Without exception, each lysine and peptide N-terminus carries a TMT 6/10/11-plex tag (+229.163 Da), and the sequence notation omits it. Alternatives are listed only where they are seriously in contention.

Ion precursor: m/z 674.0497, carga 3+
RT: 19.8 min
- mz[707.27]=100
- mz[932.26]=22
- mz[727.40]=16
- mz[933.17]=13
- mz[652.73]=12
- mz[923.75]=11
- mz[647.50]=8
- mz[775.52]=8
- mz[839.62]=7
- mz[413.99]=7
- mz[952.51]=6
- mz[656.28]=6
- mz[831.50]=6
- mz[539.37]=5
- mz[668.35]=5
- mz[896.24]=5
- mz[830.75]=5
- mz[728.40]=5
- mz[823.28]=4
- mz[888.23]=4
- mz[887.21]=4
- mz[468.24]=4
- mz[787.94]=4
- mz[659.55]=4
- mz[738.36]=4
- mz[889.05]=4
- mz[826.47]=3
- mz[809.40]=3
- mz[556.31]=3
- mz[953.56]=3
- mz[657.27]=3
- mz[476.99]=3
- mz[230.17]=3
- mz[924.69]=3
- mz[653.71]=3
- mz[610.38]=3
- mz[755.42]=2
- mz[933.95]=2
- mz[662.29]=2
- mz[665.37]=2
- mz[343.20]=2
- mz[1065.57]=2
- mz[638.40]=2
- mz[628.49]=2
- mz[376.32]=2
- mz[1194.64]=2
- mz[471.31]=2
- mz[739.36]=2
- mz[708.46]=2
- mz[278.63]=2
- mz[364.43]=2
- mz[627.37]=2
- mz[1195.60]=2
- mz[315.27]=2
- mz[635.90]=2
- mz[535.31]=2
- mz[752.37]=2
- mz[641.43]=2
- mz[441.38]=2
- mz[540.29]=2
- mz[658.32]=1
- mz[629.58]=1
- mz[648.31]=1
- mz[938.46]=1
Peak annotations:
* 230.17 = y4++
* 556.31 = y5
* 755.42 = y8
* 826.47 = y9
* 413.99 = y9++
* 647.50 = y14++
* 775.52 = y17++
* 839.62 = y18++
* 343.20 = b1
* 471.31 = b2
* 656.28 = b4
* 727.40 = b5
* 952.51 = b8
* 1065.57 = b9
* 1194.64 = b10
* 923.75 = b18++
* 539.37 = y5-NH3
* 610.38 = y6-NH3
* 652.73 = b12-H2O++
* 540.29 = y5-NH3 13C
* 657.27 = b4 13C
* 728.40 = b5 13C
* 953.56 = b8 13C
* 1195.60 = b10 13C
Assignment: LQGQAPGALEAGAAPAGRR
Match confidence: near certain, 99%
Could also be: none
Calculated mass: 2019.1177 Da | Explained intensity: 34% | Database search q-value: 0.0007 | From protein: Zinc finger CCCH-type with G patch domain-containing protein (ZGPAT, Q8N5A5) | Protein positions: 422-440 | Protein's organism: Homo sapiens | Measured neutral mass: 2019.127 Da | Residues whose order the peaks leave open: G3-Q4, P6-A8, G12-A14, A16-R18

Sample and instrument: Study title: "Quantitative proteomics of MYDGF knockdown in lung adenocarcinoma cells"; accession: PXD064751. The sample was obtained from Homo sapiens. Digestion of the proteins employed trypsin. Mass spectrometer: Orbitrap Fusion Lumos. Fragmentation method: CID. Expect fragment mass errors of up to 0.5 m/z.